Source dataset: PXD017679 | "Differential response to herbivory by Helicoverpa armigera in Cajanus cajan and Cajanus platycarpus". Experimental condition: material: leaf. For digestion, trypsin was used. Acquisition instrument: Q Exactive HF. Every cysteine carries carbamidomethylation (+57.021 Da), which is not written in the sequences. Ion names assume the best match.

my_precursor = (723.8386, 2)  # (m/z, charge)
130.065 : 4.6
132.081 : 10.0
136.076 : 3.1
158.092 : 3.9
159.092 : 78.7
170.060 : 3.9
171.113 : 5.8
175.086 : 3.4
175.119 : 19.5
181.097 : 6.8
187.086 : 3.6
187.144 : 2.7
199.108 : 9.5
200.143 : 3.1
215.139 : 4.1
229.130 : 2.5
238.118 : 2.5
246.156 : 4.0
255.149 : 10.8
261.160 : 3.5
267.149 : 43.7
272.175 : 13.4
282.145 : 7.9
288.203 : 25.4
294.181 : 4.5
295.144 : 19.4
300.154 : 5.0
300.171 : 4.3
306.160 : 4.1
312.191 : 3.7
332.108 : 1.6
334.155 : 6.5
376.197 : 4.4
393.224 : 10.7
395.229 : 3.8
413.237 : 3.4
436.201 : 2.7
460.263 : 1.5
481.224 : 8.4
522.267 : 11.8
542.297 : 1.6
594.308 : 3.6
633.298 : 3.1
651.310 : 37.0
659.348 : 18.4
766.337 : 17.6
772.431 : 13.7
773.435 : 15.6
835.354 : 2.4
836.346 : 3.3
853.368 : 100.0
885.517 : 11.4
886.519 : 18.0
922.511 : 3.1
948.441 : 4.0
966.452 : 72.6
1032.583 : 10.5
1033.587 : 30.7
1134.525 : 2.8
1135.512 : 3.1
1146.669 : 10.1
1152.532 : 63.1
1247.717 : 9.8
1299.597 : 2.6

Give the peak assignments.
m/z 175.119: y1+
m/z 246.156: y2+
m/z 393.224: y3+
m/z 522.267: y4+
m/z 651.310: y5+
m/z 766.337: y6+
m/z 853.368: y7+
m/z 966.452: y8+
m/z 1152.532: y9+
m/z 1299.597: y10+
m/z 295.144: b2+
m/z 481.224: b3+
m/z 594.308: b4+
m/z 158.092: y1-NH3+
m/z 229.130: y2-NH3+
m/z 376.197: y3-NH3+
m/z 633.298: y5-H2O+
m/z 835.354: y7-H2O+
m/z 836.346: y7-NH3+
m/z 948.441: y8-H2O+
m/z 1134.525: y9-H2O+
m/z 1135.512: y9-NH3+
m/z 267.149: a2+
m/z 272.175: WL-CO internal
m/z 300.171: WL internal
m/z 306.160: FW-CO internal
m/z 332.108: SDE internal
m/z 334.155: FW internal
m/z 159.092: imm. W

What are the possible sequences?
- FFWLSDEEFAR (high)
Probable second peptide in the scan: TPTLFLLGAQDLR/2 at m/z 722.91, with b2+ 199.108, y2+ 288.203, b3+ 300.154, b4+ 413.237, y6+ 659.348, y7+ 772.431, y8+ 885.517, y9+ 1032.583